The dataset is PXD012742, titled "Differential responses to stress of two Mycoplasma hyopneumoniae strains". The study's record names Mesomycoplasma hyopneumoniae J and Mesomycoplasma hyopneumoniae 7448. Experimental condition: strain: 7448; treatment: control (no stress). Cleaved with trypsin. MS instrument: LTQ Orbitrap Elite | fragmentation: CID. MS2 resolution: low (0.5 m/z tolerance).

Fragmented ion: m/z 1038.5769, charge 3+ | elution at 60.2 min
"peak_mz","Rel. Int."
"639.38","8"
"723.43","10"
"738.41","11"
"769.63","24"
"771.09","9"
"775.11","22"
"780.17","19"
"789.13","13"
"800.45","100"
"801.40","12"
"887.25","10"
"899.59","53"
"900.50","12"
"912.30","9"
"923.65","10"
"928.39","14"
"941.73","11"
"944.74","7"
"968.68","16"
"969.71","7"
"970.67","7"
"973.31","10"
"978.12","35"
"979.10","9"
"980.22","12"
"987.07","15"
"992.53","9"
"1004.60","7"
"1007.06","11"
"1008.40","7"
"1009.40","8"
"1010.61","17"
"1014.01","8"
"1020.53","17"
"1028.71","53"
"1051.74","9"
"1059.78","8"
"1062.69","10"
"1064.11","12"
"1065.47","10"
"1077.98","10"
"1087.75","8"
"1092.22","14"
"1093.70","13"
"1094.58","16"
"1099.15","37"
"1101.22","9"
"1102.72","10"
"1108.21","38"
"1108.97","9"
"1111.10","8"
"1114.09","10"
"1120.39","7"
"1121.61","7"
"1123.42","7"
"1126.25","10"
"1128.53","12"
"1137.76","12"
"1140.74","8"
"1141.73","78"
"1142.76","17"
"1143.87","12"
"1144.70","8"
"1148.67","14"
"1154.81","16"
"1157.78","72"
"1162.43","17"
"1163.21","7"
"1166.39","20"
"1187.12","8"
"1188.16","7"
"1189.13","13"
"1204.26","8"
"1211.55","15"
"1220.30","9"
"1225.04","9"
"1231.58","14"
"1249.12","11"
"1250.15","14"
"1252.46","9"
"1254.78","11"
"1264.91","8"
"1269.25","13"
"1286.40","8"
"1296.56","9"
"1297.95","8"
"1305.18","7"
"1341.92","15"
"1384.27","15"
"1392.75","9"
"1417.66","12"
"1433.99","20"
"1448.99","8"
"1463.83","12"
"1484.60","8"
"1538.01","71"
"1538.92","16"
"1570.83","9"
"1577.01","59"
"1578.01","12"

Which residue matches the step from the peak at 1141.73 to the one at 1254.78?
They sit 113.05 apart, and that matches leucine or isoleucine (L/I) (residue mass 113.08).

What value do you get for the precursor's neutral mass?
Mass (neutral) 3112.709 Da, computed as (m/z − 1.00728) × 3.

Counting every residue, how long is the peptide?
Residue count: 29.

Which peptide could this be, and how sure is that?
KVGMSQLFTTEGIAIPVSIIEVPENIVTK 0.99

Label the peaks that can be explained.
769.63 (y14^2), 780.17 (b15-H2O^2), 789.13 (b15^2), 800.45 (y7), 801.40 (y7 M+1), 887.25 (b17^2), 899.59 (y8), 900.50 (y8 M+1), 978.12 (b19-H2O^2), 987.07 (b19^2), 1010.61 (y9-H2O), 1028.71 (y9), 1093.70 (b10), 1099.15 (b21-H2O^2), 1108.21 (b21^2), 1141.73 (y10), 1142.76 (y10 M+1), 1157.78 (b22^2), 1254.78 (y11), 1341.92 (y12), 1384.27 (b26^2), 1392.75 (b13), 1433.99 (b27^2), 1463.83 (b14), 1538.01 (y14), 1538.92 (y14 M+1), 1577.01 (b15), 1578.01 (b15 M+1)

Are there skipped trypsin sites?
1, located after K1.

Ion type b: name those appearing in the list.
b10, b13, b14, b15, b17, b19, b21, b22, b26 and b27.